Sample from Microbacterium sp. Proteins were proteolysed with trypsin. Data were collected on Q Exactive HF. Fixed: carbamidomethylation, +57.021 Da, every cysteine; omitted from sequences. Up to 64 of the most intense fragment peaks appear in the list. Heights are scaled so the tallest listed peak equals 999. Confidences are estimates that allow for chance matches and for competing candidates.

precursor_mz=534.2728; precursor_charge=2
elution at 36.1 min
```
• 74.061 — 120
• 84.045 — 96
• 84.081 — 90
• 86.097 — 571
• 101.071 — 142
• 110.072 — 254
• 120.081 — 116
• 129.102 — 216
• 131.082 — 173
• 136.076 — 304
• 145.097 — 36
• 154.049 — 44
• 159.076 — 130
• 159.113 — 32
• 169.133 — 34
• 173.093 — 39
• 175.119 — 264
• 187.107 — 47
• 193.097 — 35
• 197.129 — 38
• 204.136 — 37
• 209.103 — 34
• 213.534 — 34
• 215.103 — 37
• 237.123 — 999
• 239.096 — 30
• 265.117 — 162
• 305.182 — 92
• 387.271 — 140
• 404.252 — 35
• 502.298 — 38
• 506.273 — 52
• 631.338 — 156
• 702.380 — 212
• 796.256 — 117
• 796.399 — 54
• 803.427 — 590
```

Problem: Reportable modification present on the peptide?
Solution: Nope.

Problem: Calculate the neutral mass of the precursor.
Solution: 1066.531 Da. Working: subtract the proton mass 1.00728 from the m/z, then multiply by 2.

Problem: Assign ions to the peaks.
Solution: y1 = 175.12, y3 = 387.27, y4 = 502.30, y5 = 631.34, y6 = 702.38, y7 = 803.43, b2 = 265.12, a1 = 74.06, a2 = 237.12, internal TA-CO = 145.10, internal TA = 173.09, internal DV-CO = 187.11, internal DV = 215.10, imm. E-H2O = 84.05, imm. L/I = 86.10, imm. Y = 136.08

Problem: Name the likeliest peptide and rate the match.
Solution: {"TYTAEDVIR": 0.99}

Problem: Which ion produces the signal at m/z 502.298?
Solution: Ion y4 is the peak at m/z 502.298: the last 4 residues (DVIR), charge 1+.